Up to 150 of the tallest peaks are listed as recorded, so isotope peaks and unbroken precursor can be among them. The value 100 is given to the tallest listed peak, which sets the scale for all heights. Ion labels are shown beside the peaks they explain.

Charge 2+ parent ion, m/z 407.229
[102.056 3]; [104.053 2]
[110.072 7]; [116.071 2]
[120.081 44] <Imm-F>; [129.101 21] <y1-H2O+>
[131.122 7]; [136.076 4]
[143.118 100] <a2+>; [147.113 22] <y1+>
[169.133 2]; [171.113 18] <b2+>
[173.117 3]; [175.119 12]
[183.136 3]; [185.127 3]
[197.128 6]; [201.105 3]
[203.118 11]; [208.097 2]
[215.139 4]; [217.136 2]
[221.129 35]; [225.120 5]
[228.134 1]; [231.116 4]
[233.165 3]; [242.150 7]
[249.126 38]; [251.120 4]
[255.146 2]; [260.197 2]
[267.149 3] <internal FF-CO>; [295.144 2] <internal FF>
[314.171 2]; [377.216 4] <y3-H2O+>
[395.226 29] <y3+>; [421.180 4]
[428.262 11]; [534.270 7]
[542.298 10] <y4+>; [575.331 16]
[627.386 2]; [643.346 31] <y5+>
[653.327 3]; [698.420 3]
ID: AVTFFTK
ID confidence: 85%
Other contenders: something unlisted (prob. 15%)
Modified residues: none; Elemental formula: C40H60N8O10; Calculated monoisotopic mass: 812.4432 Da; Bond coverage: 4 of 6; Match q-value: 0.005; Neutral mass: 812.443 Da; Stretches of unproven order: A1-V2, F5-T6

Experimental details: Derived from Gallus gallus. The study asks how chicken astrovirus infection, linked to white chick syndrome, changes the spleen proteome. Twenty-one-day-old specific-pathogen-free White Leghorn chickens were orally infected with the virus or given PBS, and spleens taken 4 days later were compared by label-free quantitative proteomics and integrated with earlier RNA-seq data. Conditions of this sample: strain: specific-pathogen-free White Leghorn; material: spleen; time: 4 days post-infection. Protein cleavage by trypsin. MS used: Q Exactive.